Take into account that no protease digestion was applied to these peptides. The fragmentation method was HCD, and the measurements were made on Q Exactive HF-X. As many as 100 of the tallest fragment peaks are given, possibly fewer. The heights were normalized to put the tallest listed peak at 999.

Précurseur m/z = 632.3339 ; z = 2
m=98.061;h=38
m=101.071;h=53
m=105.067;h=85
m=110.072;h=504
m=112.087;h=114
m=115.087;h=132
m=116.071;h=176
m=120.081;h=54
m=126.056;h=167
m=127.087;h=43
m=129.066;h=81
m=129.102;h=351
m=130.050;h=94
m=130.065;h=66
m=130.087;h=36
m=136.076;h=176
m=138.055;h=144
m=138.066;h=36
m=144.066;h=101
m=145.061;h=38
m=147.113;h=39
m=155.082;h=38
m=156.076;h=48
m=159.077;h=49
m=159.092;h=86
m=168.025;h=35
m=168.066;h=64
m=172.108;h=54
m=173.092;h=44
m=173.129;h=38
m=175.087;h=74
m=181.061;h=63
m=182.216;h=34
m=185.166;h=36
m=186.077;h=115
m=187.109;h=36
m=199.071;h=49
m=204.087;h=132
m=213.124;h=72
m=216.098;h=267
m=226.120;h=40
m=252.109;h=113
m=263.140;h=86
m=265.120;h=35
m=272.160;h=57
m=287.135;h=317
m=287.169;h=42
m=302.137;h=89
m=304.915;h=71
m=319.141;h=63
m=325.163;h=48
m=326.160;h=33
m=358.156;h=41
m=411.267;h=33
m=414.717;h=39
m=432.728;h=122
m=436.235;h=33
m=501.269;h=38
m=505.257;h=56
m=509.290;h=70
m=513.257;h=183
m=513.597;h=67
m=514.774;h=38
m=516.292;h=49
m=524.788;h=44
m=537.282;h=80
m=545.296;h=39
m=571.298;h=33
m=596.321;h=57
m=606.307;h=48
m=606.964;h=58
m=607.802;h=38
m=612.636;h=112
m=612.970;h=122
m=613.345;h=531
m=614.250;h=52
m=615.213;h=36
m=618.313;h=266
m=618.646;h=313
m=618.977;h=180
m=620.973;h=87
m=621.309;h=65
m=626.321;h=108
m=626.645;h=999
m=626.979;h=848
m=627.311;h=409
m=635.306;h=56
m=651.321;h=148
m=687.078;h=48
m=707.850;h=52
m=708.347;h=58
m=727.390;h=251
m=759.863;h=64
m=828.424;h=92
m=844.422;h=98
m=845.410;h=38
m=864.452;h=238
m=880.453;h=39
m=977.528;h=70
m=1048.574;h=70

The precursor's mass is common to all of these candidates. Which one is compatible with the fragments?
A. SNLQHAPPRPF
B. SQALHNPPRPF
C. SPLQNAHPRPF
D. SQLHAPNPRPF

Answer: B

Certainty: 99%
Interpreted peaks:
  101.071 immonium Q
  110.072 immonium H
  112.087 immonium R-NH3
  120.081 immonium F
  199.071 b2-NH3
  216.098 b2
  263.140 y2
  287.135 b3
  326.160 b6 2+
  432.728 y7 2+
  501.269 b9 2+
  516.292 y4
  524.788 y9 2+
  537.282 b5
  596.321 y5-NH3
  613.345 y5
  651.321 b6
  727.390 y6
  864.452 y7
  977.528 y8
  1048.574 y9